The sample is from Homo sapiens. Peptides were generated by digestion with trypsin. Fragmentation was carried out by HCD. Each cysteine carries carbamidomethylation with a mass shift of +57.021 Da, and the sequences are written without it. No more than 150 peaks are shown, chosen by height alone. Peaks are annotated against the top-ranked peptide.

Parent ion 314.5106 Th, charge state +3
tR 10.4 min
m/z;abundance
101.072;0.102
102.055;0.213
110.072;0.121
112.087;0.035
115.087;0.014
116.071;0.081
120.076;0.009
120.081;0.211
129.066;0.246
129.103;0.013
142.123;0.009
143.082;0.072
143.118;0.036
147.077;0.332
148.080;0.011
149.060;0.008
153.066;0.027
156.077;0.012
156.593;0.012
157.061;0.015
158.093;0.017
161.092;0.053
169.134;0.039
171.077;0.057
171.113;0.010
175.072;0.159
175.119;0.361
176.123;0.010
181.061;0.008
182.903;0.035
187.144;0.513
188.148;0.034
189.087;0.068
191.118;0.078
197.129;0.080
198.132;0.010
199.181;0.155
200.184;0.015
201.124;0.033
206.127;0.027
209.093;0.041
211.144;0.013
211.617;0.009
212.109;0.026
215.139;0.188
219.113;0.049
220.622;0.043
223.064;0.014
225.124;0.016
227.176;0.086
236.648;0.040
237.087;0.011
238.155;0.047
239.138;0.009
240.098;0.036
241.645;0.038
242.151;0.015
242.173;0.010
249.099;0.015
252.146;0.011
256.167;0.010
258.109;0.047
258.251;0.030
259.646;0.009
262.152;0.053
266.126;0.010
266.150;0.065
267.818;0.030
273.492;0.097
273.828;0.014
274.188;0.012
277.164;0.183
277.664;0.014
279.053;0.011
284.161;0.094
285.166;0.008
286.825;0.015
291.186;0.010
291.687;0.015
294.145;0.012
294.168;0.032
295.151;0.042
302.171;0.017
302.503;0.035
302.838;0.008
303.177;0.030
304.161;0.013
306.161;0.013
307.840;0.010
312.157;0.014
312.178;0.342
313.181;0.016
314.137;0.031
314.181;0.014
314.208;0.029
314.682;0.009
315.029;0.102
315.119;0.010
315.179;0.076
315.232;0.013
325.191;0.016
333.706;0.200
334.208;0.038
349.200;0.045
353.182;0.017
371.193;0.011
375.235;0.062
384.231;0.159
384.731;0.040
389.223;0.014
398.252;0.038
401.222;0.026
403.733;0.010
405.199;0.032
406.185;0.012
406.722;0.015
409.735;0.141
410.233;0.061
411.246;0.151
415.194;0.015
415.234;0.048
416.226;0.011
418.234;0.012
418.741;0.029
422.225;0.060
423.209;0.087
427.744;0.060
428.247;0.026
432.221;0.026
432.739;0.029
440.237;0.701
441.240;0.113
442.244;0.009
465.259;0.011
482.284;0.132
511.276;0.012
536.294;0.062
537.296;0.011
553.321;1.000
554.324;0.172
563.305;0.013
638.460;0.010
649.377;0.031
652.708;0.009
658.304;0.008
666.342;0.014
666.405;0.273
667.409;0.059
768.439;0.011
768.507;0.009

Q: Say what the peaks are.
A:
mz,ion
175.119,y_1
312.178,y_2
156.593,y_2++
440.237,y_3
220.622,y_3++
553.321,y_4
277.164,y_4++
666.405,y_5
333.706,y_5++
384.231,y_6++
427.744,y_7++
175.072,b_2
158.093,y_1-NH3
294.168,y_2-H2O
295.151,y_2-NH3
422.225,y_3-H2O
423.209,y_3-NH3
212.109,y_3-NH3++
536.294,y_4-NH3
649.377,y_5-NH3
325.191,y_5-NH3++
418.741,y_7-H2O++
157.061,b_2-H2O
258.109,b_3-H2O
371.193,b_4-H2O
147.077,a_2
161.092,int(ST-CO)
171.077,int(ST-H2O)
187.144,int(TL-CO)
189.087,int(ST)
197.129,int(TL-H2O)
199.181,int(LI-CO)
215.139,int(TL)
227.176,int(LI)
242.151,int(IQ)
266.126,int(QH)
284.161,int(STL-H2O)
302.171,int(STL)
101.072,imm. Q
110.072,imm. H
112.087,imm. R-NH3
148.080,a_2 isotope
176.123,y_1 isotope
188.148,int(TL-CO) isotope
198.132,int(TL-H2O) isotope
200.184,int(LI-CO) isotope
277.664,y_4++ isotope
285.166,int(STL-H2O) isotope
313.181,y_2 isotope
334.208,y_5++ isotope
384.731,y_6++ isotope
428.247,y_7++ isotope
441.240,y_3 isotope
442.244,y_3 2nd isotope
537.296,y_4-NH3 isotope
554.324,y_4 isotope
667.409,y_5 isotope

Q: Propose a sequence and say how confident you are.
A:
1. SSTLIQHR [almost certain, 99%]